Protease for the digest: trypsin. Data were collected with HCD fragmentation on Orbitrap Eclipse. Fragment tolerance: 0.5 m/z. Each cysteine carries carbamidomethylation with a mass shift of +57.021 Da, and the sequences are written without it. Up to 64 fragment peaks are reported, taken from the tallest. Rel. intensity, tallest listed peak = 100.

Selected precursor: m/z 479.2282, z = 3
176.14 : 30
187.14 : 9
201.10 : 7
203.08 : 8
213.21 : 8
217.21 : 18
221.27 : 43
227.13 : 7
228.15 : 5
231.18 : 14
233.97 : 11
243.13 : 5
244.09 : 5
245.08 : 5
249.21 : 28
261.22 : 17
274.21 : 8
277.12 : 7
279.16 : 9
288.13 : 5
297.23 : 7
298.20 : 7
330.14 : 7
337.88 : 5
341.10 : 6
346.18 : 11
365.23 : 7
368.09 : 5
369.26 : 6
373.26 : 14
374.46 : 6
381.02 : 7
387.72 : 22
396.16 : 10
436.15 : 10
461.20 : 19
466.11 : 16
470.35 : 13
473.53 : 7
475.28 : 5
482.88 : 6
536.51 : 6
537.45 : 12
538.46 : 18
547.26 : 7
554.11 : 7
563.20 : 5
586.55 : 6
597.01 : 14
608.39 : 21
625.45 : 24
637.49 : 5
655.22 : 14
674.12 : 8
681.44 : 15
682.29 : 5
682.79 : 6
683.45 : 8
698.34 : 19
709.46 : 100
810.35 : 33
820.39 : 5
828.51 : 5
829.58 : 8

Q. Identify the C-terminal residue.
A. K, that is, lysine.

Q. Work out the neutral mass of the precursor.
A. That works out to 1434.663 Da: (m/z − 1.00728) × 3.

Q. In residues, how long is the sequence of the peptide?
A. Its length is 13 residues.

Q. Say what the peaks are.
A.
| m/z | ion |
|---|---|
| 373.26 | y3 +PEK |
| 698.34 | y6 +PEV |
| 547.26 | y9^2 +EEH |
| 597.01 | y10^2 +V |
| 625.45 | y11^2 +G |
| 682.79 | y12^2 +D |
| 187.14 | b2 +AD |
| 244.09 | b3 +G |
| 538.46 | y9-H2O^2 |

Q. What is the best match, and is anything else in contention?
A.
1. ADGVEEHPEVPEK: 99%

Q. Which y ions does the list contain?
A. y3, y6, y9, y10, y11 and y12.

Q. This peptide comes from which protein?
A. TELO2-interacting protein 2 (Tti2, Q8BGV4), residues 101 to 113.

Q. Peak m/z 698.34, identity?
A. The peak at m/z 698.34 belongs to y6, i.e. the last 6 residues (PEVPEK), charge 1+.